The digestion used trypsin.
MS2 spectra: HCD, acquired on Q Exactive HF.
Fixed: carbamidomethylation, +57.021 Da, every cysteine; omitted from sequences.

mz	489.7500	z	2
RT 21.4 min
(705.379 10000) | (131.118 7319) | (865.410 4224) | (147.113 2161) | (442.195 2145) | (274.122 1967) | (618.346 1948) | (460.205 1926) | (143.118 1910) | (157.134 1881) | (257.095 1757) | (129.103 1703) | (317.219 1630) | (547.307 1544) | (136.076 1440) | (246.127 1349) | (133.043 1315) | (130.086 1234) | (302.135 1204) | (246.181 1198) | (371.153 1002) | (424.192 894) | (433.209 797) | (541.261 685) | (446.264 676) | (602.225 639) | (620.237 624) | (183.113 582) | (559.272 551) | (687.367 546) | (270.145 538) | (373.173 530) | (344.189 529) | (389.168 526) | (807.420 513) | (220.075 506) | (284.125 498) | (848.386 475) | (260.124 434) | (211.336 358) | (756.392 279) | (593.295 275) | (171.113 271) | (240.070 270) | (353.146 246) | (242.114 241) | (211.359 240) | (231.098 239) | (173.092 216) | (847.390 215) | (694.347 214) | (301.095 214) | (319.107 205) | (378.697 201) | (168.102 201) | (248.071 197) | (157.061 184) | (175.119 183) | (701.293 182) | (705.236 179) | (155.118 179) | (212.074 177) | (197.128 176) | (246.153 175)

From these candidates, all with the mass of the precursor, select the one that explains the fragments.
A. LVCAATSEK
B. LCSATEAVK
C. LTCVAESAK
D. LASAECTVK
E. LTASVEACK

B. In terms of matched b and y ions, the counts are 3 for A, 10 for B, 3 for C, 4 for D and 3 for E.

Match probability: 0.99
Peak assignments: 705.379 is y(7)+ | 865.410 is y(8)+ | 147.113 is y(1)+ | 274.122 is b(2)+ | 618.346 is y(6)+ | 143.118 is AV-CO internal | 129.103 is y(1)-H2O+ | 317.219 is y(3)+ | 547.307 is y(5)+ | 246.127 is a(2)+ | 133.043 is immonium C(cam) | 130.086 is y(1)-NH3+ | 302.135 is ATE internal | 246.181 is y(2)+ | 433.209 is y(8)++ | 446.264 is y(4)+ | 687.367 is y(7)-H2O+ | 373.173 is ATEA internal | 344.189 is y(7)-H2O++ | 389.168 is SATE internal | 220.075 is CS-CO internal | 284.125 is ATE-H2O internal | 848.386 is y(8)-NH3+ | 260.124 is SAT internal | 171.113 is AV internal | 242.114 is SAT-H2O internal | 231.098 is TE internal | 173.092 is AT internal | 301.095 is CSA-H2O internal | 319.107 is CSA internal | 248.071 is CS internal